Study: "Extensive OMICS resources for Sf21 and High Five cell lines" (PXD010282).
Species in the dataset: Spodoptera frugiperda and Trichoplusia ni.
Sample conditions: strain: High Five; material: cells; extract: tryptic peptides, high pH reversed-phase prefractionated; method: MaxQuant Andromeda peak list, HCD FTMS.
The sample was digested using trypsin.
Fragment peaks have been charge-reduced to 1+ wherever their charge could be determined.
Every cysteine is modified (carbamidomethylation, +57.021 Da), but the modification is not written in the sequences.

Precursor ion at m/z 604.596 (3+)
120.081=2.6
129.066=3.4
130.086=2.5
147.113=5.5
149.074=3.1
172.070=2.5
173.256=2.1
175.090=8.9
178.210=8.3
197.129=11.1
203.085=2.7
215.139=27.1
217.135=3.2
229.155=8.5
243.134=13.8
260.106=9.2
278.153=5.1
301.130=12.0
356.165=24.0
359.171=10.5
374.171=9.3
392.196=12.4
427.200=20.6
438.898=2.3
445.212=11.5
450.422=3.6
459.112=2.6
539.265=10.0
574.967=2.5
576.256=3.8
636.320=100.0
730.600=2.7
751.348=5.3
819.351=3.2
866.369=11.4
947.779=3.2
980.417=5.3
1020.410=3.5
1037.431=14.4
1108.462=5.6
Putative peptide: ELMAMQAGNDDPFNMK
Assignment confidence: 0.99
Backbone bonds with an ion: 14 of 15
Neutral mass: 1810.766 Da
Order not fixed by the main ion series: E1-L2
Peak identities: imm F 120.081 | internal-AG 129.066 | y(1)-17 130.086 | y(1) 147.113 | internal-GN 172.070 | internal-MA-28 175.090 | internal-MA 203.085 | a(2) 215.139 | b(2) 243.134 | internal-MQ 260.106 | y(2) 278.153 | b(3)-18 356.165 | internal-PFN 359.171 | b(3) 374.171 | y(3) 392.196 | b(4)-18 427.200 | b(4) 445.212 | y(4) 539.265 | b(5) 576.256 | y(5) 636.320 | y(6) 751.348 | y(7) 866.369 | y(8) 980.417 | y(9)-17 1020.410 | y(9) 1037.431 | y(10) 1108.462